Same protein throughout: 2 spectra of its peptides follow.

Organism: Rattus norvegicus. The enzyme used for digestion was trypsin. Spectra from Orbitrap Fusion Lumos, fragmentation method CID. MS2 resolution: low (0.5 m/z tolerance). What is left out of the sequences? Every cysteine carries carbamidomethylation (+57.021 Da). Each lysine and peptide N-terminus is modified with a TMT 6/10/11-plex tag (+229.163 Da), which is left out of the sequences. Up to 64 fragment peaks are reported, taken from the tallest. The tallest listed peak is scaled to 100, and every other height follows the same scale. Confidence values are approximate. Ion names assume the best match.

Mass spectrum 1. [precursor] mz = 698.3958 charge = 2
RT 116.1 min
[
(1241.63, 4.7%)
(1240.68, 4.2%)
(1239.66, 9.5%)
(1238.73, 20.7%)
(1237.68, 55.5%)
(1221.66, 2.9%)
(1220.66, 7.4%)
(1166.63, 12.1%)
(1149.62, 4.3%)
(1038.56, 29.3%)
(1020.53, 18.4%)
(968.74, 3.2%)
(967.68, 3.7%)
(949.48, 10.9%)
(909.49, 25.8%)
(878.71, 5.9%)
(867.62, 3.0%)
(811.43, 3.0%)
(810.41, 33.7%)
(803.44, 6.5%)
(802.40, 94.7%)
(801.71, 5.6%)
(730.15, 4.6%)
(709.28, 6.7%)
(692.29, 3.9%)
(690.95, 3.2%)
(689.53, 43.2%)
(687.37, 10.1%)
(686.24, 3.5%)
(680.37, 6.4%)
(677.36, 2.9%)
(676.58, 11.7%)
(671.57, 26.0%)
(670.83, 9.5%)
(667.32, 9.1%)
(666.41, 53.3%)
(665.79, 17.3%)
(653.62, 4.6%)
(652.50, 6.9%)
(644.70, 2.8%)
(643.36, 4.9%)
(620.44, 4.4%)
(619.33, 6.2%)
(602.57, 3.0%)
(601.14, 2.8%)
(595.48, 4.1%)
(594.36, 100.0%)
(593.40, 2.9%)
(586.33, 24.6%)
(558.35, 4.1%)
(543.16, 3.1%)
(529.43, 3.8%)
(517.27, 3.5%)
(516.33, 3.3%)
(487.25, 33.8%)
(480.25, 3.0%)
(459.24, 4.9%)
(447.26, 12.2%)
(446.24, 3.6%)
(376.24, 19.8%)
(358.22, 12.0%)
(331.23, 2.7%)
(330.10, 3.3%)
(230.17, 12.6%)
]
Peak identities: 376.24 y1, 447.26 y2, 594.36 y3, 810.41 y5, 909.49 y6, 1038.56 y7, 358.22 b1, 487.25 b2, 586.33 b3, 687.37 b4, 802.40 b5, 949.48 b6, 1020.53 b7, 692.29 y4-NH3, 459.24 a2, 558.35 a3, 689.53 p-H2O++, 595.48 y3 M+1, 803.44 b5 M+1, 811.43 y5 M+1
Match: QEVTDFAK - confident

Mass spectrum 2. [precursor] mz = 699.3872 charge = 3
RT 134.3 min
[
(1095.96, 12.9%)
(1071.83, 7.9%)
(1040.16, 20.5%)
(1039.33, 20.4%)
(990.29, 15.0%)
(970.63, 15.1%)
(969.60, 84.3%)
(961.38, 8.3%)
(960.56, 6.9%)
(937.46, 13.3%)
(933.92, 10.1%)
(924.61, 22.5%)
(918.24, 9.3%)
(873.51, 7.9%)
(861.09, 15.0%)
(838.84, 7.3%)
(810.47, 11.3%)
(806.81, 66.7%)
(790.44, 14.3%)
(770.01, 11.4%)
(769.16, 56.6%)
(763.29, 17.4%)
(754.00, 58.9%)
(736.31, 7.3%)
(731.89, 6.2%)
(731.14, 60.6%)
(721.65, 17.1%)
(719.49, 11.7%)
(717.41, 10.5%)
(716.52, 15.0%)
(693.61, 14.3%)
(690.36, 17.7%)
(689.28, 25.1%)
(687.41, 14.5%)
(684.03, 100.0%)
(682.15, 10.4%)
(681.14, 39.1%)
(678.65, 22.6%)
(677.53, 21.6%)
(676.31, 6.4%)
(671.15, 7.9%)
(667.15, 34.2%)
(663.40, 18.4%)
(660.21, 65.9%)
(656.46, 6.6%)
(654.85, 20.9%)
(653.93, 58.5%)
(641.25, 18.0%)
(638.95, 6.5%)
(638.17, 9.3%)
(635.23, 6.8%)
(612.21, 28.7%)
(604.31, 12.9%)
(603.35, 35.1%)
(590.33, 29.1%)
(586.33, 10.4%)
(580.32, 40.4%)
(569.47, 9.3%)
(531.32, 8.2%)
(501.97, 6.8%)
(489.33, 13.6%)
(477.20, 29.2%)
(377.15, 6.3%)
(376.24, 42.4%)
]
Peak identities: 376.24 y1, 477.20 y2, 590.33 y3, 719.49 y4, 790.44 y5, 937.46 y6, 569.47 y8++, 580.32 b8++, 653.93 b9++, 689.28 b10++, 754.00 b11++, 810.47 b12++, 861.09 b13++, 693.61 p-H2O+++, 377.15 y1 M+1
Match: SQRFPNAEFAEITK - confident

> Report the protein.
Albumin (Alb, P02770).

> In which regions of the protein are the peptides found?
QEVTDFAK (68-75), SQRFPNAEFAEITK (244-257).

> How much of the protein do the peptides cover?
Together they cover 22 out of 608 residues (4%).